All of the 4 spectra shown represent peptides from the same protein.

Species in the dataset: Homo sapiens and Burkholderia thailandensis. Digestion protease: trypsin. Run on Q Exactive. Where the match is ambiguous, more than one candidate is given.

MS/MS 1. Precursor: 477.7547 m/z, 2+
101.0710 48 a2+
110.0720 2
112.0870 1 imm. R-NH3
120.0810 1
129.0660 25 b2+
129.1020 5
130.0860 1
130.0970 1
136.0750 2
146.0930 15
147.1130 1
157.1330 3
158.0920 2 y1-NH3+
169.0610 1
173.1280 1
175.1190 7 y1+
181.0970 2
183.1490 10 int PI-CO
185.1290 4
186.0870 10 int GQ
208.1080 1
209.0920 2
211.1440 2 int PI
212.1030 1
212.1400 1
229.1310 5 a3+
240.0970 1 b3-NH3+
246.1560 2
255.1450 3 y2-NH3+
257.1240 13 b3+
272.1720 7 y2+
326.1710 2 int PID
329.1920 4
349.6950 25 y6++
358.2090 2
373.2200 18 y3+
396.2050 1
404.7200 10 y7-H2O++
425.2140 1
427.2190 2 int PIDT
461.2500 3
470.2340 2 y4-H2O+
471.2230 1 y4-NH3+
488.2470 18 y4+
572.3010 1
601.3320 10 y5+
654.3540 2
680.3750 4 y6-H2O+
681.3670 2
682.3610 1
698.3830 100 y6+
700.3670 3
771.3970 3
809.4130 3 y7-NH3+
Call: AGQPIDTPR - almost certain

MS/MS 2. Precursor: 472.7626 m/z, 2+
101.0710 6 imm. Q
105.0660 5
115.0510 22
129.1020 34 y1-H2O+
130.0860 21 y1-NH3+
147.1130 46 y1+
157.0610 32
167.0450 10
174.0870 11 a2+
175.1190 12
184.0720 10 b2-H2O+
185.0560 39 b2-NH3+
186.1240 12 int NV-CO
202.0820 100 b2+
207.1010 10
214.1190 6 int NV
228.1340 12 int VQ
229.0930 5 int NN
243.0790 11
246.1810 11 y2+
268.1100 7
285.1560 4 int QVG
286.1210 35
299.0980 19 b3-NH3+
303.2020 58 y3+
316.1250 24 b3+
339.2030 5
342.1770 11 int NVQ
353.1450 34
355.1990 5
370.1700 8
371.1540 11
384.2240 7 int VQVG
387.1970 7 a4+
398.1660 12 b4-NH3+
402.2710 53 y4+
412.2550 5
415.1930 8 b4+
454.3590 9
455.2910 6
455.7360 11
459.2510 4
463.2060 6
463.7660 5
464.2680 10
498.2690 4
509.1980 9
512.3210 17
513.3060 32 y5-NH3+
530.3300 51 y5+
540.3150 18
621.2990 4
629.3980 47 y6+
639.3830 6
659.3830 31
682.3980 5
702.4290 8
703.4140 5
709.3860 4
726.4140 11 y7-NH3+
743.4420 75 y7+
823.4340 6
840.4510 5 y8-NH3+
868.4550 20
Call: SNNVQVGVK - almost certain

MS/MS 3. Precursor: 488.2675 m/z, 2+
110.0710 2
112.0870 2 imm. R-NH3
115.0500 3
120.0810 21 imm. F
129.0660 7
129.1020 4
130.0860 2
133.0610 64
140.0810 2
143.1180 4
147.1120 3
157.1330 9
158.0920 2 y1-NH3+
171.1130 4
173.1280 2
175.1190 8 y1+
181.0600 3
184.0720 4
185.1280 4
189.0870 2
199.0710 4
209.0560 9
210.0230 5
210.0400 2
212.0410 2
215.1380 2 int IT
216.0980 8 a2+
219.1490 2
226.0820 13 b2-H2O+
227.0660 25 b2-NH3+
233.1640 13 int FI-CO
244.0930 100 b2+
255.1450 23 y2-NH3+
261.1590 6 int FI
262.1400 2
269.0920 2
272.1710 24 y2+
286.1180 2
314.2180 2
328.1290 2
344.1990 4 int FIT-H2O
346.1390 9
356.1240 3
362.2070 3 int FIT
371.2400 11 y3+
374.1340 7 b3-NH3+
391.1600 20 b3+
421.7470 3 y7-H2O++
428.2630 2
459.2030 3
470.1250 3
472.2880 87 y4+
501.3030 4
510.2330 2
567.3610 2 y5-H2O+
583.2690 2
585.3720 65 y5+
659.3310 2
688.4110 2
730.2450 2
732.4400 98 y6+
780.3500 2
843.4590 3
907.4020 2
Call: DQFITVPR - almost certain

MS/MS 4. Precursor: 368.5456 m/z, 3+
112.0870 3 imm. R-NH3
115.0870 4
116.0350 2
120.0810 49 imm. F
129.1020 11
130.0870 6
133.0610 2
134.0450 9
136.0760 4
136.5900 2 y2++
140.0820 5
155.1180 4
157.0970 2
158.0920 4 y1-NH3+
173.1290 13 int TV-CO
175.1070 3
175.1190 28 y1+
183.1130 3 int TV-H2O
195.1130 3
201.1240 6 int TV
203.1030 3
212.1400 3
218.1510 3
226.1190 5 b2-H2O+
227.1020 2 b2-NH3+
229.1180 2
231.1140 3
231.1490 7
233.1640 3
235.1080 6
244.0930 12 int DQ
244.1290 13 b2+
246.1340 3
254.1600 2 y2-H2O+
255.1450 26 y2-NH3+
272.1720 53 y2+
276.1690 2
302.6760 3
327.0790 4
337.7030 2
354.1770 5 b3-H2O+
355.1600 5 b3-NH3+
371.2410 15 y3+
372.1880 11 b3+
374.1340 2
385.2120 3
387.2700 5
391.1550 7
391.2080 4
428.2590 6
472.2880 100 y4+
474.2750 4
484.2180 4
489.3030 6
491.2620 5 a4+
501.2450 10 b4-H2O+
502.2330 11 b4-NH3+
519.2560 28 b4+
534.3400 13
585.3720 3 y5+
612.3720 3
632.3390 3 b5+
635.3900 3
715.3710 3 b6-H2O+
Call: KDQFITVPR - almost certain

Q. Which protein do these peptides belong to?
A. serine-type D-Ala-D-Ala carboxypeptidase (C7S16_3117, A0AAW9D3A1, Burkholderia thailandensis).

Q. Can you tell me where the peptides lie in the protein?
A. AGQPIDTPR (335-343), SNNVQVGVK (349-357), KDQFITVPR (358-366), DQFITVPR (359-366).

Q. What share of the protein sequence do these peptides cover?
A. Out of 465 residues, 27; that is 6%.